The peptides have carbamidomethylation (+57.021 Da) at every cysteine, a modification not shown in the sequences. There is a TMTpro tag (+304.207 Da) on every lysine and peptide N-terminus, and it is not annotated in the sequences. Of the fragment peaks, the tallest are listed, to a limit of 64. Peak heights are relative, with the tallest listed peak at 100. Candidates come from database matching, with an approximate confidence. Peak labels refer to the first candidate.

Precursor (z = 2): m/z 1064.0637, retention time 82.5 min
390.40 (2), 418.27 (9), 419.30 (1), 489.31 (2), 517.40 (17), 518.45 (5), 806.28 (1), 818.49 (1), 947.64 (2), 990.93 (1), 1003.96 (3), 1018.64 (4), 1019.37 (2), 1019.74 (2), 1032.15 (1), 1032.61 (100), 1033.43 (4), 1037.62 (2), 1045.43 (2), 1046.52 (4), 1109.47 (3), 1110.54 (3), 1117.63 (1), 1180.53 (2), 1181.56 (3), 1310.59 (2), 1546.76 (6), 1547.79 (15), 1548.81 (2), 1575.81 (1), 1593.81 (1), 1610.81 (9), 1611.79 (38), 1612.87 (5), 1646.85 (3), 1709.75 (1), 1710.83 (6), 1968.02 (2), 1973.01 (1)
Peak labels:
517.40 b2
418.27 b1
1610.81 y14
1546.76 a12
518.45 b2 isotope
1018.64 b7
1109.47 y9
947.64 b6
419.30 b1 isotope
1593.81 y14-NH3
Suggested sequence: LVPGFEAPVNM(ox)VYSQR
Chance of being right: 0.90
PTMs: oxidation on M11
Monoisotopic mass: 2126.1155 Da
Error: -1.2 ppm
Intensity explained: 21%
Cleavages seen: 4 of 15
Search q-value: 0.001
From protein: Glutamine synthetase (KY5_2186, A0A291Q6Z0)
Taxon: Streptomyces formicae
Measured neutral mass: 2126.113 Da
Residues whose order the peaks leave open: P3-E6, P8-R16

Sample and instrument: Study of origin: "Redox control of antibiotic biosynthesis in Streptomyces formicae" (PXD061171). The specimen is from Streptomyces formicae. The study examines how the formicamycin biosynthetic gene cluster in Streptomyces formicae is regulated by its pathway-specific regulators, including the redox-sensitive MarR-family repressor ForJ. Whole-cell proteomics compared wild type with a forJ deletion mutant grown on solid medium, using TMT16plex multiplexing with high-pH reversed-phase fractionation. Recorded for this sample: material: whole-cell biomass; medium: SFM agar; time: 5 days growth. The protease here was trypsin. The fragmentation method was CID, and the measurements were made on Orbitrap Eclipse. Fragment masses are of low resolution, good to about 0.5 m/z.